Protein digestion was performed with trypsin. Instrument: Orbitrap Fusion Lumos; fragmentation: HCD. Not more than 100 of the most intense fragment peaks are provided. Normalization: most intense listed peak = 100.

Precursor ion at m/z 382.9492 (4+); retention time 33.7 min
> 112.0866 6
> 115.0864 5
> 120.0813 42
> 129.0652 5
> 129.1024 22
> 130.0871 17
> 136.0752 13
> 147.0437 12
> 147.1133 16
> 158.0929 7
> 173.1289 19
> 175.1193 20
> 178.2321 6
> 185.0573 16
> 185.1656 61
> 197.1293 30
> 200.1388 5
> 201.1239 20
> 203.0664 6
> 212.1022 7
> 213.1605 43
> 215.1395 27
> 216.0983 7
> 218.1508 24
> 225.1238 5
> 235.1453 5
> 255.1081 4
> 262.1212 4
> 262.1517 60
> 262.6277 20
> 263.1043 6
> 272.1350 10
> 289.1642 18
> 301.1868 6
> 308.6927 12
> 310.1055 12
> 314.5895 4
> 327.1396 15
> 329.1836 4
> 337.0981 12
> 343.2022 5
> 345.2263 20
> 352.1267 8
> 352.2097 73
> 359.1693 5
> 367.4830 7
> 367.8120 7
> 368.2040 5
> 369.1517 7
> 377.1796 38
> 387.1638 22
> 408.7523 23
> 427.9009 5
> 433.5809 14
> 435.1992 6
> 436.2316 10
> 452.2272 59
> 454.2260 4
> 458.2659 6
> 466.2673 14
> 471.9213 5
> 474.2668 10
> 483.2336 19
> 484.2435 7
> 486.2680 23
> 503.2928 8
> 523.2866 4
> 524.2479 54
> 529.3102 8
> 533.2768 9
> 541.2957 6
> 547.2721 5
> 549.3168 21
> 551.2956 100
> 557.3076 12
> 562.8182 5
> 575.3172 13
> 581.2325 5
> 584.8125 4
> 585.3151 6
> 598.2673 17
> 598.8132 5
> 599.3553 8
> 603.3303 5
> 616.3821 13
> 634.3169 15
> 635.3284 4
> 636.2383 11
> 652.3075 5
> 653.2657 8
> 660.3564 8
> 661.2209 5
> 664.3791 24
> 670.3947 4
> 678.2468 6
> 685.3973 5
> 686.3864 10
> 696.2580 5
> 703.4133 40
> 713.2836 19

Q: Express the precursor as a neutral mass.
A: 1527.768 Da, calculated as (m/z − 1.00728) × 4.

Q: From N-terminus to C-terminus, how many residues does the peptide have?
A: Residue count: 13.

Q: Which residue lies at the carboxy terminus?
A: That is lysine (K).

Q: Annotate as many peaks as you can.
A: 147.1133 = y1 | 218.1508 = y2 | 503.2928 = y4 | 616.3821 = y5 | 308.6927 = y5²⁺ | 703.4133 = y6 | 352.2097 = y6²⁺ | 235.1453 = y6³⁺ | 408.7523 = y7²⁺ | 466.2673 = y8²⁺ | 523.2866 = y9²⁺ | 433.5809 = y11³⁺ | 471.9213 = y12³⁺ | 387.1638 = b3 | 598.2673 = b5 | 713.2836 = b6 | 129.1024 = y1-H2O | 130.0871 = y1-NH3 | 200.1388 = y2-H2O | 201.1239 = y2-NH3 | 329.1836 = y3-H2O | 486.2680 = y4-NH3 | 599.3553 = y5-NH3 | 685.3973 = y6-H2O | 686.3864 = y6-NH3 | 343.2022 = y6-H2O²⁺ | 369.1517 = b3-H2O | 581.2325 = b5-NH3 | 696.2580 = b6-NH3 | 203.0664 = a2 | 359.1693 = a3 | 368.2040 = RPN internal | 483.2336 = DRPN internal | 112.0866 = imm. R-NH3

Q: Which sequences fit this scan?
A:
#1 DDRPNDLSLREAK 0.99

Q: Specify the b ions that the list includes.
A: b3, b5 and b6.

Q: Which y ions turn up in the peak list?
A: y1, y2, y4, y5, y6, y7, y8, y9, y11 and y12.